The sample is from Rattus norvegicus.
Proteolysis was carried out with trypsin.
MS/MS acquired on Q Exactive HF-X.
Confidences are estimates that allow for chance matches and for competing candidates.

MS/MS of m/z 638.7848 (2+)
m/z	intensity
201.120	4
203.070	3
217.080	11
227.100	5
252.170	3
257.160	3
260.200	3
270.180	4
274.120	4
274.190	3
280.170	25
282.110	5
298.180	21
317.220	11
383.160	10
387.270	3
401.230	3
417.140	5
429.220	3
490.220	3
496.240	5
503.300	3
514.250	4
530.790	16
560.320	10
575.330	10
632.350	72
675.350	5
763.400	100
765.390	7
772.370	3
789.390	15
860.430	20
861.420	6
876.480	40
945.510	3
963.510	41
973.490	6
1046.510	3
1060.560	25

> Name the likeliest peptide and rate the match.
DDWANDGWGLK
Confidence in the match: near certain, 99%

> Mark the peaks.
260.200 y2 | 317.220 y3 | 503.300 y4 | 560.320 y5 | 675.350 y6 | 789.390 y7 | 860.430 y8 | 1046.510 y9 | 417.140 b3 | 772.370 y7-NH3 | 203.070 a2

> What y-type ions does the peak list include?
y2, y3, y4, y5, y6, y7, y8 and y9.

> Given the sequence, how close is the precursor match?
The calculated m/z equals 638.7833; accordingly, the error equals +2.4 ppm.

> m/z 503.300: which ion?
Peak m/z 503.300 -> y4: the last 4 residues (WGLK), charge 1+.